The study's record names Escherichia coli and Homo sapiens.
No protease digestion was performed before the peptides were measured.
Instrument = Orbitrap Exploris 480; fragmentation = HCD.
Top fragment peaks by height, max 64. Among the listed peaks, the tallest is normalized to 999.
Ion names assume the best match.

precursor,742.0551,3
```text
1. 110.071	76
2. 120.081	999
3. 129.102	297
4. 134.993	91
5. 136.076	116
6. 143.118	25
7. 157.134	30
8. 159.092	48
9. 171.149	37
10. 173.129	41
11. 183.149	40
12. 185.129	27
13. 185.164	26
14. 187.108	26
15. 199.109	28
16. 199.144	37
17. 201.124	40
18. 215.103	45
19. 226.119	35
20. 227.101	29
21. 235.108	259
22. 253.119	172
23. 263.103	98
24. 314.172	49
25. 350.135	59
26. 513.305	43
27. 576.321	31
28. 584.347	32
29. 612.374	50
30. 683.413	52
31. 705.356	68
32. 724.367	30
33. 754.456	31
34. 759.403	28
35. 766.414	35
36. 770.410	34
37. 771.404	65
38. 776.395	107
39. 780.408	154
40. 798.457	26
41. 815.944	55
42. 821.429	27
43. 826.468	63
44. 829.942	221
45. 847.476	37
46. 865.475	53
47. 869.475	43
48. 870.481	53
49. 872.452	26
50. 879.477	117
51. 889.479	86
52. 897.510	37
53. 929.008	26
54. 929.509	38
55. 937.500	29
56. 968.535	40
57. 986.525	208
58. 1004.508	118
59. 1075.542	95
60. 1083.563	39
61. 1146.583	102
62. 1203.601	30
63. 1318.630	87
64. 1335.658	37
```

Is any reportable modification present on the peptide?
The answer is no.

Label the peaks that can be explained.
253.119 y2+ +FS; 576.321 b5+; 705.356 b6+ +E; 776.395 b7+ +A; 889.479 b8+ +L; 1004.508 b9+ +D; 1075.542 b10+ +A; 1146.583 b11+ +A; 1203.601 b12+ +G; 1318.630 b13+ +D; 780.408 b15++ +KL; 829.942 b16++ +V; 879.477 b17++ +V; 929.008 b18++ +V; 986.525 b19++ +D; 235.108 y2-H2O+; 350.135 y3-H2O+; 872.452 b8-NH3+; 771.404 b15-H2O++; 821.429 b16-NH3++; 157.134 int. AL-CO; 171.149 int. VV-CO; 185.129 int. AL; 187.108 int. VD-CO; 199.144 int. VV; 215.103 int. VD; 263.103 int. DF; 314.172 int. EAL; 120.081 imm(F); 929.509 b18++ iso1

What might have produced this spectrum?
KTAFQEALDAAGDKLVVVDFS
Estimated confidence: 99%

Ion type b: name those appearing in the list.
b5, b6, b7, b8, b9, b10, b11, b12, b13, b15, b16, b17, b18 and b19.

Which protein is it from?
Thioredoxin (TXN, P10599, Homo sapiens), residues 8 to 28.

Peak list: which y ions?
y2.